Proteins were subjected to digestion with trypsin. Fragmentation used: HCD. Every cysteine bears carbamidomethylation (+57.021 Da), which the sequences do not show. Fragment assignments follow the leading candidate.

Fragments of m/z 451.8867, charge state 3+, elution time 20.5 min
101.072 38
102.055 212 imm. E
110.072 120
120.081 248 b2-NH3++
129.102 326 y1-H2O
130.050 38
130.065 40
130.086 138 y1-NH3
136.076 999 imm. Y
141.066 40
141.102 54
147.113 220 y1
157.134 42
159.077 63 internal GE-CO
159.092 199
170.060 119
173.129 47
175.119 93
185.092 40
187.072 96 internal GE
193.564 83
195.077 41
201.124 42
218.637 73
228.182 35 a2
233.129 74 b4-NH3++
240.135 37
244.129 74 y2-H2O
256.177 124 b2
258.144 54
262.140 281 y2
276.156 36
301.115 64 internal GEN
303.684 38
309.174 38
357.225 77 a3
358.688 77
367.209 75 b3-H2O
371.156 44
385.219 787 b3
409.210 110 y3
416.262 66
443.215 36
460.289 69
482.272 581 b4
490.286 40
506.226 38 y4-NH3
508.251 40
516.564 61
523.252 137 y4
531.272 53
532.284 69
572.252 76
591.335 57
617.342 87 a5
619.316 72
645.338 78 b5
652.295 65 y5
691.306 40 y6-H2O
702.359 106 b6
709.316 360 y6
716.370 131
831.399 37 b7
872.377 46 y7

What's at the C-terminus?
Lysine (K).

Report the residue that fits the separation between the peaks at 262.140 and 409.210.
They sit 147.070 apart, and that matches phenylalanine (F) (residue mass 147.068).

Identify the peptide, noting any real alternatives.
RVEPYGENFN[Deamidated]K (confidence 99%)

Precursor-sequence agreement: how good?
The mass error is +1.6 ppm, as the calculated m/z is 451.8860.